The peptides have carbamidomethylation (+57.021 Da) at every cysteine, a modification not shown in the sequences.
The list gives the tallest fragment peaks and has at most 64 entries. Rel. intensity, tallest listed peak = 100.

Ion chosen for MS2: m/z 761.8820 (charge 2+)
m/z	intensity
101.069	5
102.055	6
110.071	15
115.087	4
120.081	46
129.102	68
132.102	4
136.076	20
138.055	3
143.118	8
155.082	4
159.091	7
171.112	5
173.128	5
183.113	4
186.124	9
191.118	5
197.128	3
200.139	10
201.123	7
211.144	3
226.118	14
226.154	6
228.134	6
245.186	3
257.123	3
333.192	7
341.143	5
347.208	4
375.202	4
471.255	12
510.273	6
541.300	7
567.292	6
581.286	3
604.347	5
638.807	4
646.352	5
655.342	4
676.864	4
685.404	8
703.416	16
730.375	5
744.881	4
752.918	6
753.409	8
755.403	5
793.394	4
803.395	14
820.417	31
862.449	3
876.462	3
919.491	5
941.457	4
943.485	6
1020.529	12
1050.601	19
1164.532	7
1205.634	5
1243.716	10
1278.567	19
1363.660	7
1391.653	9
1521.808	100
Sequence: FAKYGPENEQNLL 0.99
Elemental formula: C69H103N17O22
Calculated mass: 1521.7464 Da
Precursor mass error: +2.0 ppm
Share of listed intensity explained: 23%
Bond coverage: 7 of 12
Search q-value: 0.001
Observed mass: 1521.749 Da
Order not fixed by the main ion series: F1-K3, P6-E7, N8-Q10
Peak labels: {"132.10": "y1 +L", "245.19": "y2 +L", "730.38": "y6", "347.21": "b3 +FAK", "510.27": "b4 +Y", "567.29": "b5 +G", "793.39": "b7 +PE", "1164.53": "b10 +NEQ", "1278.57": "b11 +N", "1391.65": "b12 +L", "191.12": "a2", "1363.66": "a12", "102.06": "imm E", "120.08": "imm F", "136.08": "imm Y"}

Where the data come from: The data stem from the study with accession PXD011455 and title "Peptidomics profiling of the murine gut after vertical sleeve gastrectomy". Organism(s): Mus musculus. Undigested sample; no protease applied. Run on Q Exactive.